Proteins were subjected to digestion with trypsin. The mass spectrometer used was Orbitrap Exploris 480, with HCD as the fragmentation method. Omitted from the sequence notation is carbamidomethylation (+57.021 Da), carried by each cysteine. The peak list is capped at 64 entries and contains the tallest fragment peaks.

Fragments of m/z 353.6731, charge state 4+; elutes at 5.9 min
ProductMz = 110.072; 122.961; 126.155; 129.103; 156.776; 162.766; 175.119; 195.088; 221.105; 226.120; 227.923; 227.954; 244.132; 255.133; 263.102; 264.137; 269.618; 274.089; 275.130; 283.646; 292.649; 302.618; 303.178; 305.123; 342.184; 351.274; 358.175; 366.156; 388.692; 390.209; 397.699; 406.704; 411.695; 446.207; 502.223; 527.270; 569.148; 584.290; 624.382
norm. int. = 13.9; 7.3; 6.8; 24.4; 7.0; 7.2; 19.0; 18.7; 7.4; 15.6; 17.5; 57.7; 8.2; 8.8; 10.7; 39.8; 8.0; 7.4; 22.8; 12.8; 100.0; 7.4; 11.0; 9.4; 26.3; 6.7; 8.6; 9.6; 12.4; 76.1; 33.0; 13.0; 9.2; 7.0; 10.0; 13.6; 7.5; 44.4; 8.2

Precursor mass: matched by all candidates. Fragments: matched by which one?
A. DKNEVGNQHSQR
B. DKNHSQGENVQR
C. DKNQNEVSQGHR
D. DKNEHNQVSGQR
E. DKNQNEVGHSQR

The answer is E.

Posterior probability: 99%
What each peak is: {"y5++": 292.649, "y3": 390.209, "y5": 584.290, "y4++": 264.137, "y7-H2O++": 397.699, "y6++": 342.184, "y1": 175.119, "GH internal": 195.088, "b2-H2O": 226.120, "imm H": 110.072, "y4": 527.270, "y7++": 406.704, "y5-H2O++": 283.646, "y2": 303.178, "y4-H2O++": 255.133, "b3": 358.175, "b2": 244.132}